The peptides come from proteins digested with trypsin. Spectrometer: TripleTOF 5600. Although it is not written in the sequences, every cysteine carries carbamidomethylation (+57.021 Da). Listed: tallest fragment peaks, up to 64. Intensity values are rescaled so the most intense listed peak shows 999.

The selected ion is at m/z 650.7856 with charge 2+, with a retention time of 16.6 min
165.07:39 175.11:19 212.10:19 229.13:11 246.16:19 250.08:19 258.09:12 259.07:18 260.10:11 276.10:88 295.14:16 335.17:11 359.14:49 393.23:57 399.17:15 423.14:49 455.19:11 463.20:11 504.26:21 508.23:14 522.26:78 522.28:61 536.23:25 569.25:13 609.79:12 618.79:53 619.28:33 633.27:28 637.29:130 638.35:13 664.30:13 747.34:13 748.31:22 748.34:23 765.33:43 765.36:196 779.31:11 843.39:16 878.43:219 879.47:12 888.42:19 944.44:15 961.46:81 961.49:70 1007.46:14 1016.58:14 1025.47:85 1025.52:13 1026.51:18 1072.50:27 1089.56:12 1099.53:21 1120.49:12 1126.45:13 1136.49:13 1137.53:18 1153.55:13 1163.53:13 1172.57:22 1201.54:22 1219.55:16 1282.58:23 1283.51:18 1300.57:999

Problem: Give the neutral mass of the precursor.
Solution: Subtract 1.00728 from the m/z and multiply the result by 2: 1299.557 Da.

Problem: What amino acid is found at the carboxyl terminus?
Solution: Arginine (R)

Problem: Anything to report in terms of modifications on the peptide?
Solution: Yes, this peptide carries oxidation on M1 and oxidation on M3.

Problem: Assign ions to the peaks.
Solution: 175.11 is y1, 246.16 is y2, 393.23 is y3, 522.26 is y4, 637.29 is y5, 765.36 is y6, 878.43 is y7, 1025.47 is y8, 1153.55 is y9, 276.10 is b2, 423.14 is b3, 536.23 is b4, 664.30 is b5, 779.31 is b6, 1126.45 is b9, 229.13 is y2-NH3, 504.26 is y4-H2O, 619.28 is y5-H2O, 747.34 is y6-H2O, 748.31 is y6-NH3, 961.46 is y8-CH4SO, 1007.46 is y8-H2O, 1136.49 is y9-NH3, 212.10 is b2-CH4SO, 258.09 is b2-H2O, 259.07 is b2-NH3, 359.14 is b3-CH4SO, 508.23 is a4, 618.79 is prec-CH4SO++, 1300.57 is prec

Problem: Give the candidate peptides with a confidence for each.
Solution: M[Oxidation]QM[Oxidation]LQDEFAR
Confidence in the match: 0.99
Other candidates: nothing close